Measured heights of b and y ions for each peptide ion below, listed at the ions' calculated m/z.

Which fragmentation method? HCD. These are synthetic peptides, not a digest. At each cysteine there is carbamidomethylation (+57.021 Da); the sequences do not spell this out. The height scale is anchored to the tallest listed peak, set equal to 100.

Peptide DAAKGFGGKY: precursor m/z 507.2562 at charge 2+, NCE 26
182.08	49	y1
187.07	71	b2
258.11	22	b3
310.18	15	y2
367.20	5	y3
378.71	26	y7^2
386.20	7	b4
414.22	57	y8^2
416.72	43	b9^2
424.22	20	y4
443.22	13	b5
449.74	62	y9^2
571.29	11	y5
590.29	27	b6
628.31	100	y6
647.31	14	b7
704.34	58	b8
756.40	47	y7
827.44	45	y8
832.43	59	b9

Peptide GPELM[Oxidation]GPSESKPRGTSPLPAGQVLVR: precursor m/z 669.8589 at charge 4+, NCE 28
155.08	3	b2
175.12	3	y1
194.14	1	y3^2
243.67	1	y4^2
274.19	3	y2
284.12	6	b3
307.70	1	y5^2
336.21	1	y6^2
371.73	1	y7^2
387.27	7	y3
397.21	3	b4
420.26	100	y8^2
486.34	8	y4
525.33	1	y10^2
543.26	3	b16^3
544.24	4	b5
565.26	1	b11^2
575.61	10	b17^3
601.27	1	b6
613.31	3	b18^3
614.40	4	y5
645.66	2	b19^3
669.34	1	b20^3
671.42	18	y6
688.35	1	b21^3
691.84	1	b13^2
692.72	1	y20^3
711.73	1	y21^3
731.03	1	b22^3
742.46	11	y7
760.74	1	y22^3
764.05	1	b23^3
770.87	1	b15^2
774.45	1	y15^2
785.35	1	b8
798.44	1	y23^3
814.39	14	b16^2
838.50	1	y16^2
839.51	29	y8
862.92	1	b17^2
914.39	1	b9
919.46	33	b18^2
952.59	1	y9
990.06	1	y19^2
1001.42	1	b10
1003.50	1	b20^2
1032.01	1	b21^2
1067.09	1	y21^2
1096.04	1	b22^2
1129.52	1	b11
1140.61	1	y22^2

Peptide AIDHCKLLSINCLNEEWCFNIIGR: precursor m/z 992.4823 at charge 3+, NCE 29
175.12	14	y1
185.13	3	b2
232.14	75	y2
300.16	4	b3
345.22	57	y3
437.21	13	b4
440.23	6	y7^2
458.31	18	y4
476.26	6	b8^2
519.77	4	b9^2
533.27	6	y8^2
572.35	37	y5
576.32	5	b10^2
597.24	19	b5
633.34	12	b11^2
713.35	22	b12^2
719.42	47	y6
725.34	16	b6
769.89	10	b13^2
826.92	21	b14^2
838.42	23	b7
879.45	94	y7
891.44	23	b15^2
951.51	40	b8
955.96	17	b16^2
969.45	3	y15^2
1038.54	12	b9
1049.00	5	b17^2
1065.53	100	y8
1129.01	4	b18^2
1151.62	20	b10
1194.57	62	y9
1259.57	8	b20^2
1265.67	15	b11
1323.61	45	y10
1425.70	6	b12
1437.66	73	y11
1538.78	5	b13
1550.74	17	y12
1710.77	6	y13
1824.82	4	y14

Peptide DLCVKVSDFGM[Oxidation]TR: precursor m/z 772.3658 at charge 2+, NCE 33
175.12	7	y1
229.12	21	b2
276.17	4	y2
389.15	100	b3
423.20	1	y3
480.22	6	y4
488.22	16	b4
528.76	18	y9^2
561.27	1	b10^2
578.29	6	y10^2
616.31	3	b5
627.29	35	y5
658.31	21	y11^2
714.85	10	y12^2
715.38	27	b6
742.32	10	y6
802.41	4	b7
829.35	56	y7
917.44	8	b8
928.42	52	y8
1056.51	39	y9
1121.53	1	b10
1155.58	13	y10
1315.61	3	y11

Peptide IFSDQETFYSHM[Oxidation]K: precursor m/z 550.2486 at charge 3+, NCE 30
147.11	12	y1
261.16	28	b2
294.15	19	y2
431.21	13	y3
465.21	4	y7^2
518.24	36	y4
593.76	13	y9^2
651.28	15	y10^2
681.30	44	y5
694.79	100	y11^2
720.32	3	b6
768.33	53	y12^2
828.37	37	y6
929.42	42	y7
1058.46	22	y8
1301.55	4	y10

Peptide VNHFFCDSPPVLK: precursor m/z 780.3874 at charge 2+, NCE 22
147.11	31	y1
260.20	27	y2
351.18	24	b3
498.25	10	b4
553.37	8	y5
640.40	34	y6
645.31	7	b5
673.83	100	y11^2
707.33	8	b12^2
730.85	18	y12^2
915.46	16	y8
920.37	26	b7
1007.40	7	b8
1062.53	32	y9
1209.60	22	y10
1413.66	9	b12

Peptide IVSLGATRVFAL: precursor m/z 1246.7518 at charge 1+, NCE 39
203.14	3	y2
213.16	38	b2
300.19	40	b3
350.21	3	y3
470.30	7	b5
541.33	8	b6
605.38	9	y5
706.42	6	y6
777.46	3	y7
798.48	28	b8
834.48	8	y8
947.57	7	y9
1115.66	10	b11
1133.67	100	y11

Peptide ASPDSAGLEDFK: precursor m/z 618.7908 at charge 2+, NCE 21
147.11	1	y1
159.08	3	b2
294.18	2	y2
371.16	1	b4
409.21	1	y3
458.19	1	b5
529.23	1	b6
538.25	1	y4
539.76	100	y10^2
583.27	3	y11^2
586.25	1	b7
651.33	1	y5
699.33	1	b8
708.36	3	y6
779.39	2	y7
828.37	1	b9
866.43	2	y8
943.40	1	b10
981.45	1	y9
1078.51	5	y10
1090.47	1	b11
1165.54	1	y11

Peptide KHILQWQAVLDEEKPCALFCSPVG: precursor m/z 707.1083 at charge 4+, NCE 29
175.11	5	y2
266.16	5	b2
272.16	100	y3
359.19	14	y4
379.25	7	b3
467.77	31	b7^2
492.33	10	b4
503.29	73	b8^2
552.82	93	b9^2
609.36	46	b10^2
620.39	15	b5
659.34	21	b16^3
666.87	22	b11^2
683.02	51	b17^3
720.71	35	b18^3
731.40	18	b12^2
769.74	7	b19^3
795.92	13	b13^2
859.96	8	b14^2
934.53	12	b7
988.51	12	b16^2
1005.56	21	b8
1024.03	66	b17^2
1080.57	80	b18^2
1104.63	20	b9
1154.10	29	b19^2

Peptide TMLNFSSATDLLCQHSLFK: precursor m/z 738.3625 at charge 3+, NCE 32
147.11	45	y1
233.10	100	b2
294.18	24	y2
346.18	13	b3
407.27	9	y3
460.22	7	b4
460.23	7	y7^2
494.30	19	y4
516.77	6	y8^2
573.31	7	y9^2
607.29	7	b5
631.36	20	y5
681.35	16	y11^2
716.87	8	y12^2
759.41	13	y6
760.38	25	y13^2
803.90	28	y14^2
877.43	23	y15^2
919.45	53	y7
934.45	26	y16^2
991.00	16	y17^2
1032.53	34	y8
1145.61	18	y9
1260.64	13	y10
1361.69	25	y11
1432.73	11	y12
1606.79	7	y14